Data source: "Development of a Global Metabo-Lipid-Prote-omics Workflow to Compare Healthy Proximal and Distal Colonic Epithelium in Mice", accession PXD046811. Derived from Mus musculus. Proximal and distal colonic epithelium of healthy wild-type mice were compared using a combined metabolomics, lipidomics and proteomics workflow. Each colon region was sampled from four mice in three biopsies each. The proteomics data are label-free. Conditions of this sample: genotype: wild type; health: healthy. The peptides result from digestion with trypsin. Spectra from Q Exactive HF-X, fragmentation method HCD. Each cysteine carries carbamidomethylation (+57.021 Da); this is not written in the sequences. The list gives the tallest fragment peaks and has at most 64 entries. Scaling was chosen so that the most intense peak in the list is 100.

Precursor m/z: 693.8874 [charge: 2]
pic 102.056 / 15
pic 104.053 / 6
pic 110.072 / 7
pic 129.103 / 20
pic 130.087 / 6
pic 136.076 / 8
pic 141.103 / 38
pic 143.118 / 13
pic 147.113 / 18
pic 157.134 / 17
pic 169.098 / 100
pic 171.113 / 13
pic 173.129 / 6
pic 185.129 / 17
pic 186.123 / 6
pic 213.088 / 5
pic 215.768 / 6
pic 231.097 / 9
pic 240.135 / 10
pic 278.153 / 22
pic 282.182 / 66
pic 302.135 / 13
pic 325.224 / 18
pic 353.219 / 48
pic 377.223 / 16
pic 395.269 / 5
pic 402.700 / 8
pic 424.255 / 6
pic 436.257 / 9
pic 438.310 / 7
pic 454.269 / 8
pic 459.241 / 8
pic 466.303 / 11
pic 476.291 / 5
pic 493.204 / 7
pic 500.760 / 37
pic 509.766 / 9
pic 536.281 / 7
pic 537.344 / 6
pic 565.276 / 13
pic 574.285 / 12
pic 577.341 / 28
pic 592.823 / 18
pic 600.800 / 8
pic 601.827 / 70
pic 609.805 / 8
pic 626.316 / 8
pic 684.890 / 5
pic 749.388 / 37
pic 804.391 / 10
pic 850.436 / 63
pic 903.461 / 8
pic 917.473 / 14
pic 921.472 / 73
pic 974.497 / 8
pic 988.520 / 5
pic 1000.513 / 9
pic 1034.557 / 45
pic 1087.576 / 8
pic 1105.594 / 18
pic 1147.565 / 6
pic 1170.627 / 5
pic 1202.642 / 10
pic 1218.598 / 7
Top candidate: LAPALATGN(deam)TVVMK (very strong, 98%)
Chemical formula: C61H107N15O19S
Calculated monoisotopic mass: 1385.7588 Da
Precursor error: +1.0 ppm
Share of listed intensity explained: 72%
Cleavages seen: 11 of 13
Taxon: Mus musculus
Precursor neutral mass: 1385.760 Da
Labelled peaks:
y1	147.113
y2	278.153
y3	377.223
y4	476.291
y5	577.341
y7	749.388
y8	850.436
y9	921.472
y10	1034.557
y11	1105.594
y12	1202.642
y12(2+)	601.827
b2	185.129
b3	282.182
b4	353.219
b5	466.303
b6	537.344
y1-H2O	129.103
y1-NH3	130.087
y9-H2O	903.461
y11-H2O	1087.576
y12-H2O(2+)	592.823
a2	157.134
a4	325.224
a5	438.310
internal-AP-CO	141.103
internal-AP	169.098
internal-APA	240.135
internal-PALAT	454.269
M immonium	104.053